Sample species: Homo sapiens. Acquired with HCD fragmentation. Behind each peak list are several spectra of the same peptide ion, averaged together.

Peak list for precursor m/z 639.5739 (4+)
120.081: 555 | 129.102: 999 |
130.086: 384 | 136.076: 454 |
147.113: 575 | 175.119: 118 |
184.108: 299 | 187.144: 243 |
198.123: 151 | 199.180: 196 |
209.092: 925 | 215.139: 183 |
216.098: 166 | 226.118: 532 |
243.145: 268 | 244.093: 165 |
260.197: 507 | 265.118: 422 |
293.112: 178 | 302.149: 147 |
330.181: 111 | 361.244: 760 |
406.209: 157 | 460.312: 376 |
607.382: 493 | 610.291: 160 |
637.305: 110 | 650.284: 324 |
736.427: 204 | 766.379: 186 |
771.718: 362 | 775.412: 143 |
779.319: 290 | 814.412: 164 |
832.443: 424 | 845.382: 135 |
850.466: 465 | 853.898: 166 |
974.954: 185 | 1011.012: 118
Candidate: NKYEDEINKRTNAENEFVTIK
Reliability: near certain
Cleavages seen: 15 of 20
Protein's organism: Homo sapiens
Residues whose order the peaks leave open: K9-E14
Fragment annotation: 120.081 immonium F | 129.102 y1-H2O | 130.086 y1-NH3 | 136.076 immonium Y | 147.113 y1 | 187.144 TI-CO internal | 215.139 TI internal | 216.098 TN internal | 226.118 b2-NH3 | 243.145 b2 | 244.093 EN internal | 260.197 y2 | 265.118 YE-CO internal | 293.112 YE internal | 361.244 y3 | 406.209 b3 | 460.312 y4 | 607.382 y5 | 637.305 b10-NH3^2 | 650.284 b5 | 736.427 y6 | 771.718 y19^3 | 775.412 y13^2 | 779.319 b6 | 814.412 y20^3 | 832.443 y14^2 | 850.466 y7 | 974.954 b16^2 | 1011.012 y17^2